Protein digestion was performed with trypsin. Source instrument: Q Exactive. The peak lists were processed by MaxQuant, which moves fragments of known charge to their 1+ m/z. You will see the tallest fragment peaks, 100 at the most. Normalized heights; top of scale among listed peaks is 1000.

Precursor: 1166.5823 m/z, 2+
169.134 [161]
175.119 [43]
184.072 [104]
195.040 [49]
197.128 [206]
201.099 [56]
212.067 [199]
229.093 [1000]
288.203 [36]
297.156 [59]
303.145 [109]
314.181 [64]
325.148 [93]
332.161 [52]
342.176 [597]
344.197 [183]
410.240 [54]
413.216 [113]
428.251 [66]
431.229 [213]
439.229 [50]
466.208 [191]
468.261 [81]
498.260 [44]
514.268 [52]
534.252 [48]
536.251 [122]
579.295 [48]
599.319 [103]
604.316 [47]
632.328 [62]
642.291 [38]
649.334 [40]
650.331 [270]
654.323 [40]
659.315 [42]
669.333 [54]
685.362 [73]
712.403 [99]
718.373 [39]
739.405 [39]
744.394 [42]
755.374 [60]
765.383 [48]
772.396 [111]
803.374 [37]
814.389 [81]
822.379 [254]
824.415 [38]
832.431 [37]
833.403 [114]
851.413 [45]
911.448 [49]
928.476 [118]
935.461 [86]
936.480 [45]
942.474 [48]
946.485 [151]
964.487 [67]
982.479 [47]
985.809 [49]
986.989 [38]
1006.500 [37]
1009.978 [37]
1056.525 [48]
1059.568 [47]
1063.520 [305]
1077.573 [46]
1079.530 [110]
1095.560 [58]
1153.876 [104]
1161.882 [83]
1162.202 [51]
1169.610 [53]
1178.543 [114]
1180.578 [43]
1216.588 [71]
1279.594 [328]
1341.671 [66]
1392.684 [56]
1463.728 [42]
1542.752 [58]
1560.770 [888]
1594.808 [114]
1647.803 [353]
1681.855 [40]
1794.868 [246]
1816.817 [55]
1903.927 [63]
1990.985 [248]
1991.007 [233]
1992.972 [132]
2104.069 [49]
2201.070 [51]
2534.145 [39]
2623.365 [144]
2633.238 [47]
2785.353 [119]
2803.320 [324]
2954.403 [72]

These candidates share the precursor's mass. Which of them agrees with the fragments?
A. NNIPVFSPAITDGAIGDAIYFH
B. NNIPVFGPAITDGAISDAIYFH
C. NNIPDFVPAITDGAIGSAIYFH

Choose A, NNIPVFSPAITDGAIGDAIYFH. The matched b and y ions number 22 for A, 13 for B and 10 for C.

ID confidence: 99%
Identified fragments: 169.134 [int PV-28], 197.128 [int PV], 201.099 [a2], 212.067 [b2-17], 229.093 [b2], 303.145 [y2], 314.181 [a3], 325.148 [b3-17], 332.161 [int FSP], 342.176 [b3], 344.197 [int PVF], 431.229 [int PVFS], 439.229 [b4], 466.208 [y3], 579.295 [y4], 599.319 [int PVFSPA], 650.331 [y5], 685.362 [b6], 755.374 [b7-17], 772.396 [b7], 822.379 [y7], 935.461 [y8], 986.989 [y19-18^2], 1006.500 [y9], 1063.520 [y10], 1178.543 [y11], 1279.594 [y12], 1392.684 [y13], 1463.728 [y14], 1542.752 [y15-18], 1560.770 [y15], 1647.803 [y16], 1794.868 [y17], 1990.985 [y19], 2104.069 [y20], 2201.070 [y21-17]